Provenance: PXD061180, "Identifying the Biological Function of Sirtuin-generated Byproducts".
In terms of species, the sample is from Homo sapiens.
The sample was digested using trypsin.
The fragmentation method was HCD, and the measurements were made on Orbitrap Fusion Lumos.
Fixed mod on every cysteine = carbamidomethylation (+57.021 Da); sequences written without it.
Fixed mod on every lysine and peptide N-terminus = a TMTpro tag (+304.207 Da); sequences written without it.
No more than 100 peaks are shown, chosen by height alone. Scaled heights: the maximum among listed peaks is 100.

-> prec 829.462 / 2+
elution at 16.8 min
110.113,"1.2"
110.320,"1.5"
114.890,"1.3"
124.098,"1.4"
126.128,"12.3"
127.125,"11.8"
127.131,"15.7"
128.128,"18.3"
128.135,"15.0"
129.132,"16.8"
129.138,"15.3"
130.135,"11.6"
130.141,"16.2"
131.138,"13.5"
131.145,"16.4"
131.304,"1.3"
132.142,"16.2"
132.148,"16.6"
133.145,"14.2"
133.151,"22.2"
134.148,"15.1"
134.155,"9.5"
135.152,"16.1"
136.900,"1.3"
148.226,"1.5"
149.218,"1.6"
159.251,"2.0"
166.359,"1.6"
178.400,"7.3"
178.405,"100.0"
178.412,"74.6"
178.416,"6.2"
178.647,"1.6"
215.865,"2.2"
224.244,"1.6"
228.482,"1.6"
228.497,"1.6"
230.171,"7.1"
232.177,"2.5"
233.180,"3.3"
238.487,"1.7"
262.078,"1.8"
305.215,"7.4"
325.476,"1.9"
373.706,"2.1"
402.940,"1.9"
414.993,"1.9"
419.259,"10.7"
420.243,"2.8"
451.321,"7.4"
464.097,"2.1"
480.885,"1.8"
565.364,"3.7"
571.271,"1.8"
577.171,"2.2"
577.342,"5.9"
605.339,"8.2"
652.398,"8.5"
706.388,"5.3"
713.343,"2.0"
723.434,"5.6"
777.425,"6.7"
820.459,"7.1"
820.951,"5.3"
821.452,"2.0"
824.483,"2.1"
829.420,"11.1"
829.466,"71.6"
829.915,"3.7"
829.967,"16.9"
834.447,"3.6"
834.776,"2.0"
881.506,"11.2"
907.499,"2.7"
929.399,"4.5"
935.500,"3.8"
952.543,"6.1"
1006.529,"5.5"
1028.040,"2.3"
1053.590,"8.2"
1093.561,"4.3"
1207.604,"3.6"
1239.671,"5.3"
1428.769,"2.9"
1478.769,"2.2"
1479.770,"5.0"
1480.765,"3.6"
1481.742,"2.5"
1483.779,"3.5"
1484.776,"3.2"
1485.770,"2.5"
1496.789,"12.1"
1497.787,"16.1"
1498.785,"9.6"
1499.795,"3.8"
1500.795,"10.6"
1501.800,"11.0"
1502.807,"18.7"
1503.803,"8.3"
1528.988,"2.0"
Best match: NWTAGTASNK
Certainty: secure, 99%
Molecular formula: C60[13C]14H118N16[15N]4O22
Explained intensity: 56%
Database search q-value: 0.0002
From protein: Serine incorporator 5 (SERINC5, Q86VE9)
Measured neutral mass: 1656.909 Da
Order not shown by the fragments: none
Ion assignments:
- 126.13: reporter ion
- 127.13: reporter ion
- 127.13: reporter ion
- 128.13: reporter ion
- 128.14: reporter ion
- 129.13: reporter ion
- 129.14: reporter ion
- 130.14: reporter ion
- 130.14: reporter ion
- 131.14: reporter ion
- 131.15: reporter ion
- 132.14: reporter ion
- 132.15: reporter ion
- 133.15: reporter ion
- 133.15: reporter ion
- 134.15: reporter ion
- 134.16: reporter ion
- 135.15: reporter ion
- 305.22: whole tag
- 419.26: b1+
- 451.32: y1+
- 565.36: y2+
- 577.34: a2+
- 605.34: b2+
- 652.40: y3+
- 706.39: b3+
- 723.43: y4+
- 777.43: b4+
- 820.46: precursor-H2O++
- 820.95: precursor-NH3++
- 821.45: precursor-NH3++ M+1
- 824.48: y5+
- 829.47: precursor++
- 829.97: precursor++ M+1
- 834.45: b5+
- 881.51: y6+
- 907.50: a6+
- 935.50: b6+
- 952.54: y7+
- 1006.53: b7+
- 1053.59: y8+
- 1093.56: b8+
- 1207.60: b9+
- 1239.67: y9+